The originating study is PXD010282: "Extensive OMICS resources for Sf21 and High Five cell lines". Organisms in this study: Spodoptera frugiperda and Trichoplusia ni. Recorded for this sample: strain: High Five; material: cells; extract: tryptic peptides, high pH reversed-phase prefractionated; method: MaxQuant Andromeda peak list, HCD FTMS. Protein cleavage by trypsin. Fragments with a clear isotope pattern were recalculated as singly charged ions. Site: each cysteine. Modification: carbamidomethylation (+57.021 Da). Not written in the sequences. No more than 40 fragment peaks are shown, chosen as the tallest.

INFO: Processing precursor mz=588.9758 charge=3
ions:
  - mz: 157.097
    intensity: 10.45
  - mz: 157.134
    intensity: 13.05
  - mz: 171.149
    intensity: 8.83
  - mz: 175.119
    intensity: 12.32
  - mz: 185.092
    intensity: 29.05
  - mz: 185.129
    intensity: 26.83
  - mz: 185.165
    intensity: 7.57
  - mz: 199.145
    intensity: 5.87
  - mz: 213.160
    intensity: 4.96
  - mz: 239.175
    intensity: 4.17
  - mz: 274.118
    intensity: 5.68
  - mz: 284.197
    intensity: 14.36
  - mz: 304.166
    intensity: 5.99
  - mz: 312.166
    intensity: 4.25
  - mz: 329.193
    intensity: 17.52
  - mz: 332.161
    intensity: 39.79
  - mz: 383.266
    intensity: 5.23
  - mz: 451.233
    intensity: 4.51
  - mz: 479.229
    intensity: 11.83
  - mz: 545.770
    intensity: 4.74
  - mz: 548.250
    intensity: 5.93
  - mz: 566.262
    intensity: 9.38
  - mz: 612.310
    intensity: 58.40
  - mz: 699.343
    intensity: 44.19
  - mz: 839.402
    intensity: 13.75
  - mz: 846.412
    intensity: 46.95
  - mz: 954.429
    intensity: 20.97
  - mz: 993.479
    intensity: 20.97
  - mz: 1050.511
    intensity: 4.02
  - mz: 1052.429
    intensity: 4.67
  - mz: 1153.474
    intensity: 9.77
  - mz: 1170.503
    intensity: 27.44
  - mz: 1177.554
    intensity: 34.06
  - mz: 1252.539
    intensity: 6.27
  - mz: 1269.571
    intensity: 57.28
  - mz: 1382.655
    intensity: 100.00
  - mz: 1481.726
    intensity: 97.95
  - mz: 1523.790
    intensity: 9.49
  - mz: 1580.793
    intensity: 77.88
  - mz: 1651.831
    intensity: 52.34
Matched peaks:
175.119	y1
839.402	y6
954.429	y7
1170.503	y9
1269.571	y10
1382.655	y11
1481.726	y12
1580.793	y13
1651.831	y14
185.129	b2
284.197	b3
383.266	b4
1052.429	y8-NH3
1153.474	y9-NH3
1252.539	y10-NH3
157.134	a2
171.149	internal VV-CO
185.165	internal VI-CO
199.145	internal VV
213.160	internal VI
Top candidate: IAVVIVTDDETYRDR (99%)
Formula: C76H125N21O27 | Calculated monoisotopic mass: 1763.9054 Da | Matched intensity: 60% | Cleavages seen: 9 of 14 | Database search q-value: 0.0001 | Source protein: Heterogeneous nuclear ribonucleoprotein U-like protein 1 (LOC113505054, A0A7E5WSU1) | Protein's organism: Trichoplusia ni | Measured neutral mass: 1763.906 Da | Stretches of unproven order: T7-D8, E10-D14